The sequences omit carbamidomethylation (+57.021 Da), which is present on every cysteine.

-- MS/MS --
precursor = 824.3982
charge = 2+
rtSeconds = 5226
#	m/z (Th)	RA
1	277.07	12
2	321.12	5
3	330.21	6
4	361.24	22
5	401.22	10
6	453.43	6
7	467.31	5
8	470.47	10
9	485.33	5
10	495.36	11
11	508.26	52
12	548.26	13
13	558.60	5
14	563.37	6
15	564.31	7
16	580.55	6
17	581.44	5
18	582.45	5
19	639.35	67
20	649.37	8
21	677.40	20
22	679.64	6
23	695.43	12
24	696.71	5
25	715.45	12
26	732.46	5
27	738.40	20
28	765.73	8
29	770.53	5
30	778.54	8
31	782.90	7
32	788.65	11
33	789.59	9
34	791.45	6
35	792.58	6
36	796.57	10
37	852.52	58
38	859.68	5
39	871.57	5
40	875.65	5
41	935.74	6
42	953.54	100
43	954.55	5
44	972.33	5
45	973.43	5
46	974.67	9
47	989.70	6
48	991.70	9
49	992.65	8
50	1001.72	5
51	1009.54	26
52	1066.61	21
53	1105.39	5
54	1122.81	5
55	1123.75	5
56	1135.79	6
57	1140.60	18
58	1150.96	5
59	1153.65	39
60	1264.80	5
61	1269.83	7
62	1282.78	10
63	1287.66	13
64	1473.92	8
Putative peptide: FAFESITNVMFGER
Reliability: near certain
Modifications: none | Elemental formula: C75H110N18O22S | Monoisotopic mass: 1646.7763 Da | Mass error: +3.4 ppm | Intensity explained: 68% | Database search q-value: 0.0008 | Precursor neutral mass: 1646.782 Da
What each peak is: 361.24 y(3) | 467.31 a(4) | 495.36 b(4) | 508.26 y(4) | 564.31 b(5)-H2O | 639.35 y(5) | 677.40 b(6)-H2O | 695.43 b(6) | 715.45 y(12)++ | 738.40 y(6) | 778.54 b(7)-H2O | 796.57 b(7) | 852.52 y(7) | 953.54 y(8) | 954.55 y(8) 13C | 991.70 b(9)-H2O | 1009.54 b(9) | 1066.61 y(9) | 1140.60 b(10) | 1153.65 y(10) | 1264.80 y(11)-H2O | 1282.78 y(11) | 1287.66 b(11) | 1473.92 b(13)

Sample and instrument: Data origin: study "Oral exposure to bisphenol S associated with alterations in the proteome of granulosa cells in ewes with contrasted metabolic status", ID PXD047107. The sample analysed here came from Ovis aries. Sample conditions: strain: Ile-de-France; material: granulosa cells from preovulatory follicles; fraction: gel band 2. Cleavage enzyme: trypsin. MS used: LTQ Orbitrap Velos. Fragment tolerance: 0.5 m/z.